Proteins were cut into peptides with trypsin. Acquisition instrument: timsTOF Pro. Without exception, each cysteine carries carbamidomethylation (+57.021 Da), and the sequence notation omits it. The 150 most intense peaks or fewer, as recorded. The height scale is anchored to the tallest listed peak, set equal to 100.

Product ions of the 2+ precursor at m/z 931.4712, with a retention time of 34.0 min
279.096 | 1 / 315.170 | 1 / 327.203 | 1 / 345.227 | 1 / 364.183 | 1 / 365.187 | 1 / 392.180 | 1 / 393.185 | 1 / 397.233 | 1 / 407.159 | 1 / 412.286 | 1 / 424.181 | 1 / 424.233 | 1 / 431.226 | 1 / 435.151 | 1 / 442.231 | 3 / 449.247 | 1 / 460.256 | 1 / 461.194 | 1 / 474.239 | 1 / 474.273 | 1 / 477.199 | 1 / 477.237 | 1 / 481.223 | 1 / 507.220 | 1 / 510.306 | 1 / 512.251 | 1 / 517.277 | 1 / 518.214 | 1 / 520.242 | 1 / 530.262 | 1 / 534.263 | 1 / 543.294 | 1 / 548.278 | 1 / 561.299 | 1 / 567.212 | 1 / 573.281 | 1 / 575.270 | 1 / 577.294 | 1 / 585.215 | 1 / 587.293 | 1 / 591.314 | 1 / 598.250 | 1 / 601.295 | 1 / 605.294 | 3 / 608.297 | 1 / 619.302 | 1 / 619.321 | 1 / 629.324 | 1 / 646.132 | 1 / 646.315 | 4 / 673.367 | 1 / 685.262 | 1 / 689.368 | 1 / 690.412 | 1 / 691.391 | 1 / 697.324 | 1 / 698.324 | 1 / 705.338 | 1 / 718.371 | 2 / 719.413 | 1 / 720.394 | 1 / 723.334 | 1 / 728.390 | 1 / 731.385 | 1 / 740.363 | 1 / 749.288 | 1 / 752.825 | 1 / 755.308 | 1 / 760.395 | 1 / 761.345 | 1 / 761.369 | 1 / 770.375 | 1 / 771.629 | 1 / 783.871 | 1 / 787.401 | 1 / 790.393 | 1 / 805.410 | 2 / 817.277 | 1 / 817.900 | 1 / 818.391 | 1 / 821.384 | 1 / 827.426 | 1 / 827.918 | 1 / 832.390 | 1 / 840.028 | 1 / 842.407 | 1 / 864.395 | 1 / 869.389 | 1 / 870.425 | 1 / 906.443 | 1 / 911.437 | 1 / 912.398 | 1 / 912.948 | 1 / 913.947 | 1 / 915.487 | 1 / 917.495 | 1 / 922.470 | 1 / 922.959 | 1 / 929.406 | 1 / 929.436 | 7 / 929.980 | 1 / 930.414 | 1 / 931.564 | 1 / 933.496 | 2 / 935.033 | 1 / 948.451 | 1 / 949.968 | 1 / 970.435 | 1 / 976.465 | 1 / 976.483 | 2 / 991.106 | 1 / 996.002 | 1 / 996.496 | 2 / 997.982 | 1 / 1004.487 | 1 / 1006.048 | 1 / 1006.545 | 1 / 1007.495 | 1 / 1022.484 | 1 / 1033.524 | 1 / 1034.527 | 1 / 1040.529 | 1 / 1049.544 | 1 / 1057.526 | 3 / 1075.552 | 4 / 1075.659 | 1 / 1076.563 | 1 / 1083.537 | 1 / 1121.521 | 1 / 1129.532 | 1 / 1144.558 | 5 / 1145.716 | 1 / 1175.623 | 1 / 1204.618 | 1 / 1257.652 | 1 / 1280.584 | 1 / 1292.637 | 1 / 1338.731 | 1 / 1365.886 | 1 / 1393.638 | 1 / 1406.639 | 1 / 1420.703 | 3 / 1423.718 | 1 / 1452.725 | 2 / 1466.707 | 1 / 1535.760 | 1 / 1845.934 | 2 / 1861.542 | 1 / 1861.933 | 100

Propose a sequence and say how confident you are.
AGVVDYLSKPADADDVAR
ID confidence: 99%
Other contenders: nothing close

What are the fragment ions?
327.203 (b4), 345.227 (y3), 392.180 (internal DYL), 393.185 (internal DYL iso1), 442.231 (b5), 460.256 (y4), 477.237 (internal VVDY), 575.270 (y5), 577.294 (a6), 585.215 (internal PADADD), 587.293 (b6-H2O), 605.294 (b6), 629.324 (y12++), 646.315 (y6), 718.371 (b7), 761.345 (y7), 787.401 (b8-H2O), 805.410 (b8), 817.900 (y15++), 832.390 (y8), 911.437 (y9-H2O), 912.398 (y9-NH3), 915.487 (b9-H2O), 922.470 (precursor-H2O++), 922.959 (precursor-NH3++), 929.436 (y9), 933.496 (b9), 1057.526 (y10), 1144.558 (y11), 1257.652 (y12), 1420.703 (y13), 1535.760 (y14), 1861.933 (precursor)

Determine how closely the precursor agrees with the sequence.
Calculated m/z: 931.4682; error: +3.3 ppm.